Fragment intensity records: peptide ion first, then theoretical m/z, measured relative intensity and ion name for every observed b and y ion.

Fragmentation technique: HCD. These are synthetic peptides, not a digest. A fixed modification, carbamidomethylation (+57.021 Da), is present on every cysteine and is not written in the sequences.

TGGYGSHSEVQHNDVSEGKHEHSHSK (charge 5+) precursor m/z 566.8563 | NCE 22
> (159.076 100) (b2)
> (738.845 25) (y13^2+)
> (631.797 22) (y11^2+)
> (724.334 21) (y19^3+)
> (724.337 21) (y6)
> (681.331 20) (y12^2+)
> (431.202 19) (y7^2+)
> (452.197 18) (b13^3+)
> (216.098 15) (b3)
> (576.600 11) (y15^3+)
> (490.540 11) (b14^3+)
> (523.760 10) (y9^2+)
> (330.640 9) (b7^2+)
> (234.145 9) (y2)
> (414.183 7) (b12^3+)
> (438.678 7) (b9^2+)
> (552.241 7) (b11^2+)
> (379.161 7) (b4)

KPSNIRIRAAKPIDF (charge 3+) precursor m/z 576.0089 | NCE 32
> (799.462 100) (y14^2+)
> (723.457 39) (b13^2+)
> (618.388 25) (b11^2+)
> (281.113 25) (y2)
> (166.086 24) (y1)
> (780.970 23) (b14^2+)
> (750.936 16) (y13^2+)
> (491.250 6) (y4)
> (554.341 4) (b10^2+)
> (666.915 4) (b12^2+)
> (226.155 4) (b2)
> (650.398 3) (y11^2+)
> (483.304 2) (b8^2+)

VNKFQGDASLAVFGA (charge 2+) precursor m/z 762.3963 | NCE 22
> (294.145 100) (y3)
> (1230.648 63) (b12)
> (615.828 51) (b12^2+)
> (566.293 42) (b11^2+)
> (689.362 37) (b13^2+)
> (1131.579 25) (b11)
> (617.341 19) (b5)
> (393.213 18) (y4)
> (717.872 17) (b14^2+)
> (1060.542 11) (b10)
> (464.250 11) (y5)
> (860.426 8) (b8)
> (789.389 7) (b7)
> (342.214 6) (b3)
> (214.119 6) (b2)
> (489.282 6) (b4)
> (907.452 6) (y10)
> (664.366 6) (y7)
> (147.076 5) (y2)
> (530.775 5) (b10^2+)
> (947.458 5) (b9)
> (577.334 4) (y6)
> (674.362 4) (b6)
> (1035.510 4) (y11)
> (735.404 3) (y8)
> (1182.579 2) (y12)
> (712.862 2) (y14^2+)
> (1310.674 2) (y13)
> (1377.716 1) (b13)
> (850.430 1) (y9)

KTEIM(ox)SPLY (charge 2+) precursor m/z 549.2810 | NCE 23
> (916.481 100) (b8)
> (182.081 72) (y1)
> (706.344 27) (b6)
> (402.202 20) (b7^2+)
> (392.218 14) (y3)
> (479.250 13) (y4)
> (619.312 12) (b5)
> (458.744 8) (b8^2+)
> (472.277 7) (b4)
> (626.285 5) (y5)
> (295.165 4) (y2)
> (803.397 3) (b7)
> (359.193 3) (b3)
> (353.676 3) (b6^2+)
> (739.370 2) (y6)
> (230.150 1) (b2)
> (868.412 1) (y7)
> (310.160 1) (b5^2+)

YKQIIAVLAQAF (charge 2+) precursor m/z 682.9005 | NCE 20
> (816.498 100) (b7)
> (549.303 80) (y5)
> (646.392 73) (b5)
> (600.361 57) (b11^2+)
> (237.123 53) (y2)
> (719.409 44) (y7)
> (564.842 41) (b10^2+)
> (929.582 38) (b8)
> (717.429 34) (b6)
> (436.219 31) (y4)
> (365.182 31) (y3)
> (1128.678 29) (b10)
> (1000.619 27) (b9)
> (533.308 24) (b4)
> (648.372 24) (y6)
> (166.086 20) (y1)
> (500.813 14) (b9^2+)
> (832.493 13) (y8)
> (292.166 12) (b2)
> (465.295 8) (b8^2+)
> (1199.715 7) (b11)
> (420.224 5) (b3)
> (1073.635 3) (y10)
> (945.577 2) (y9)
> (408.753 2) (b7^2+)
> (601.369 1) (y11^2+)

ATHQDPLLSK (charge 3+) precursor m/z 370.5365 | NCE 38
> (234.145 100) (y2)
> (147.113 65) (y1)
> (553.237 39) (b5)
> (347.229 36) (y3)
> (310.151 19) (b3)
> (438.210 14) (b4)
> (460.313 9) (y4)
> (557.366 5) (y5)
> (336.700 5) (y6^2+)
> (277.122 4) (b5^2+)
> (650.289 2) (b6)
> (279.186 2) (y5^2+)
> (173.092 1) (b2)
> (672.393 1) (y6)

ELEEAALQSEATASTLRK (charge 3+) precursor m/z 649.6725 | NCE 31
> (688.381 100) (y13^2+)
> (723.899 91) (y14^2+)
> (652.862 90) (y12^2+)
> (852.942 57) (y16^2+)
> (788.420 57) (y15^2+)
> (596.320 56) (y11^2+)
> (1063.574 52) (y10)
> (243.134 38) (b2)
> (847.500 33) (y8)
> (776.462 32) (y7)
> (532.291 31) (y10^2+)
> (675.415 24) (y6)
> (604.378 23) (y5)
> (1191.633 20) (y11)
> (976.542 16) (y9)
> (372.177 11) (b3)
> (517.346 9) (y4)
> (147.113 8) (y1)
> (643.293 7) (b6)
> (424.253 5) (y8^2+)
> (1304.717 5) (y12)
> (303.214 5) (y2)
> (388.735 5) (y7^2+)
> (416.298 4) (y3)
> (756.377 3) (b7)
> (501.219 3) (b4)
> (488.775 3) (y9^2+)
> (909.484 2) (y17^2+)
> (572.256 2) (b5)
> (338.211 1) (y6^2+)
> (1375.754 1) (y13)
> (971.468 1) (b9)
> (302.692 1) (y5^2+)

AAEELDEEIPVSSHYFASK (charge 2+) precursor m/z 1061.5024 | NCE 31
> (1122.558 100) (y10)
> (887.363 18) (b8)
> (401.167 16) (b4)
> (1235.642 14) (y11)
> (926.437 12) (y8)
> (758.320 11) (b7)
> (1608.754 10) (y14)
> (514.251 9) (b5)
> (629.278 8) (b6)
> (1364.684 8) (y12)
> (452.250 8) (y4)
> (615.314 8) (y5)
> (272.124 7) (b3)
> (1493.727 7) (y13)
> (143.081 7) (b2)
> (839.405 6) (y7)
> (752.373 6) (y6)
> (1000.447 5) (b9)
> (305.182 5) (y3)
> (234.145 3) (y2)
> (861.423 3) (y15^2+)
> (1025.505 3) (y9)
> (147.113 3) (y1)
> (1721.838 2) (y15)
> (1850.881 1) (y16)
> (561.783 1) (y10^2+)

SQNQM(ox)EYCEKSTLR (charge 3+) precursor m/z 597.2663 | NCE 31
> (787.851 100) (y12^2+)
> (216.098 63) (b2)
> (666.800 46) (y10^2+)
> (528.761 26) (y8^2+)
> (593.282 25) (y9^2+)
> (476.283 25) (y4)
> (730.829 20) (y11^2+)
> (893.451 19) (y7)
> (447.229 13) (y7^2+)
> (1056.514 12) (y8)
> (604.378 10) (y5)
> (1185.557 10) (y9)
> (175.119 10) (y1)
> (733.420 10) (y6)
> (389.251 7) (y3)
> (330.141 5) (b3)
> (1332.592 4) (y10)
> (458.199 4) (b4)
> (302.692 2) (y5^2+)
> (367.214 2) (y6^2+)
> (734.277 2) (b6)
> (288.203 1) (y2)

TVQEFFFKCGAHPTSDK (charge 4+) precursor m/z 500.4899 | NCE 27
> (594.281 100) (b9^2+)
> (600.279 90) (y15^3+)
> (201.123 48) (b2)
> (147.113 46) (y1)
> (771.364 33) (y13^2+)
> (547.272 27) (y5)
> (633.302 20) (y16^3+)
> (514.578 18) (y13^3+)
> (557.593 14) (y14^3+)
> (697.830 13) (y12^2+)
> (624.296 12) (y11^2+)
> (274.140 8) (y5^2+)
> (465.556 8) (y12^3+)
> (342.669 7) (y6^2+)
> (486.714 6) (y9^2+)
> (550.761 6) (y10^2+)
> (835.885 6) (y14^2+)

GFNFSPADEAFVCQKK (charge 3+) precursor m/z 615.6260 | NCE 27
> (646.819 100) (y11^2+)
> (690.335 81) (y12^2+)
> (820.891 47) (y14^2+)
> (763.869 35) (y13^2+)
> (205.097 20) (b2)
> (319.140 14) (b3)
> (1292.630 9) (y11)
> (563.297 7) (y4)
> (809.434 6) (y6)
> (662.365 5) (y5)
> (880.471 5) (y7)
> (1124.541 4) (y9)
> (1009.514 4) (y8)
> (598.292 3) (y10^2+)
> (466.208 3) (b4)
> (147.113 3) (y1)
> (562.774 3) (y9^2+)
> (1195.578 2) (y10)
> (553.241 2) (b5)
> (1379.662 2) (y12)
> (275.208 2) (y2)
> (403.266 1) (y3)
> (505.260 1) (y8^2+)
> (405.221 1) (y6^2+)
> (440.739 1) (y7^2+)
> (331.686 1) (y5^2+)

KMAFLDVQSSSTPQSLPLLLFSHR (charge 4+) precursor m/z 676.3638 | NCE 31
> (704.409 100) (y12^2+)
> (982.583 82) (y8)
> (706.359 62) (b6)
> (805.428 41) (b7)
> (546.278 34) (y4)
> (659.362 27) (y5)
> (885.481 25) (y16^2+)
> (469.942 21) (y12^3+)
> (491.795 18) (y8^2+)
> (754.933 17) (y13^2+)
> (399.210 16) (y3)
> (772.446 15) (y6)
> (933.486 14) (b8)
> (1182.699 14) (y10)
> (591.332 14) (b5)
> (841.965 10) (y15^2+)
> (478.248 10) (b4)
> (175.119 9) (y1)
> (798.449 8) (y14^2+)
> (1407.811 8) (y12)
> (510.763 7) (b9^2+)
> (403.217 7) (b7^2+)
> (1095.667 7) (y9)
> (330.185 6) (y5^2+)
> (467.247 5) (b8^2+)
> (655.883 5) (y11^2+)
> (331.180 5) (b3)
> (1107.550 5) (b10)
> (1020.518 4) (b9)
> (591.853 4) (y10^2+)
> (353.683 4) (b6^2+)
> (312.178 3) (y2)
> (548.337 2) (y9^2+)
> (503.624 2) (y13^3+)
> (260.143 2) (b2)

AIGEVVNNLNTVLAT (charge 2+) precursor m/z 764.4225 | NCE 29
> (185.128 100) (b2)
> (1125.590 69) (b11)
> (191.103 61) (y2)
> (371.193 56) (b4)
> (470.261 52) (b5)
> (1224.658 38) (b12)
> (120.066 31) (y1)
> (569.329 30) (b6)
> (910.499 27) (b9)
> (1024.542 26) (b10)
> (304.187 22) (y3)
> (242.150 21) (b3)
> (797.415 16) (b8)
> (683.372 14) (b7)
> (1337.742 7) (b13)

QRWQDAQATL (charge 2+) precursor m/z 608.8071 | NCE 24
> (984.465 100) (b8)
> (492.736 90) (b8^2+)
> (233.150 80) (y2)
> (543.260 76) (b9^2+)
> (913.427 72) (b7)
> (457.217 63) (b7^2+)
> (785.369 39) (b6)
> (599.305 21) (b4)
> (714.332 18) (b5)
> (304.187 15) (y3)
> (1085.512 12) (b9)
> (132.102 10) (y1)
> (285.167 8) (b2)
> (393.188 8) (b6^2+)
> (432.245 7) (y4)
> (932.447 3) (y8)
> (471.246 2) (b3)
> (357.670 2) (b5^2+)